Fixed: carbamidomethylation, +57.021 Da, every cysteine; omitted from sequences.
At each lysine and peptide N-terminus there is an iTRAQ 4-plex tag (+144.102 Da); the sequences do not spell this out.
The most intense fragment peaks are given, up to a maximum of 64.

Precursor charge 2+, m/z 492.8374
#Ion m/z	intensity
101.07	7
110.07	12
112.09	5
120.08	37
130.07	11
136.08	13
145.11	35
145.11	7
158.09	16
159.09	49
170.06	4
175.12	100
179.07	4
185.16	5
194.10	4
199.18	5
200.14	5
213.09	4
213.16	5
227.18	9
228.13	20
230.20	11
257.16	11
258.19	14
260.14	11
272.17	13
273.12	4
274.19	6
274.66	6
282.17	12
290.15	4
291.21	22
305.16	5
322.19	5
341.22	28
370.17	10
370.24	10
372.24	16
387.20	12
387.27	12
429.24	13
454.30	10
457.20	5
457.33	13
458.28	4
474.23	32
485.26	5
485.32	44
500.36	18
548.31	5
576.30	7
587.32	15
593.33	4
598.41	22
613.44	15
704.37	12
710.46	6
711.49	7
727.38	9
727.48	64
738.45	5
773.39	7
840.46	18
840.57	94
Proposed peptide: LNLILVR
ID confidence: 99%
Runners-up: none in contention
Modifications: only the fixed ones; Mass error: -1.1 ppm; Matched intensity: 46%; Bond coverage: 6 of 6; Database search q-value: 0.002; Protein match: Protein ABHD13 (Abhd13, Q80UX8); Measured neutral mass: 983.660 Da
Ion assignments:
- y(1), 175.12
- y(2), 274.19
- y(3), 387.27
- y(4), 500.36
- y(5), 613.44
- y(6), 727.48
- b(1), 258.19
- b(2), 372.24
- b(3), 485.32
- b(4), 598.41
- b(5), 711.49
- y(1)-NH3, 158.09
- y(2)-NH3, 257.16
- y(3)-NH3, 370.24
- y(6)-NH3, 710.46
- a(1), 230.20
- a(3), 457.33
- NLI internal, 341.22
- NLIL internal, 454.30
- imm R-NH3, 112.09
- whole tag, 145.11

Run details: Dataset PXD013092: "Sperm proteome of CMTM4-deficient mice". Sample organism: Mus musculus. Recorded for this sample: material: sperm; itraq mix: Cmtm4 knockout and wild type. Protease: trypsin. Recorded on Q Exactive.